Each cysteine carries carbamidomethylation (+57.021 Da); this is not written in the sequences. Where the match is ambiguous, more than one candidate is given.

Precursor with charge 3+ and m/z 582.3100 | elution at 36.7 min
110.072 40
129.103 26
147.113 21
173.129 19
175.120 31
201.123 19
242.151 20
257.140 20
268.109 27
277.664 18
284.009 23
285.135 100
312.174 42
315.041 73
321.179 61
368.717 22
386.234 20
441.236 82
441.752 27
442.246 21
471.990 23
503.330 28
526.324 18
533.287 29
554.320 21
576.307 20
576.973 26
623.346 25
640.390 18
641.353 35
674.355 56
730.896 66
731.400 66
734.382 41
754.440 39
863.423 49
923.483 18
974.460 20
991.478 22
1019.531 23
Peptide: RFHISLQESYHSLK
ID confidence: almost certain
Chemical formula: C79H121N23O22 | Mass error: +1.4 ppm | Bond coverage: 7 of 13 | Source protein: Testis-specific protein TEX28 (TEX28, O15482) | Residues: 214-227 | Observed mass: 1743.908 Da | Residues the ladder does not order: R1-H3, S9-L13
Fragment ions: [(285.135, "internal-FH"), (441.236, "b3"), (321.179, "b5++"), (863.423, "y7"), (312.174, "b5-H2O++"), (734.382, "y6"), (110.072, "imm H"), (754.440, "b6"), (641.353, "b5"), (441.752, "b7++"), (129.103, "y1-H2O"), (623.346, "b5-H2O"), (991.478, "y8"), (368.717, "b6-H2O++"), (147.113, "y1"), (554.320, "b4"), (242.151, "internal-LQ"), (576.307, "precursor-H2O+++"), (974.460, "y8-NH3"), (257.140, "internal-FH-CO"), (173.129, "internal-IS-CO"), (201.123, "internal-IS"), (277.664, "b4++"), (526.324, "a4")]

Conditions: The sample material stems from Homo sapiens. Peptides were generated by digestion with trypsin. Which fragmentation method? HCD.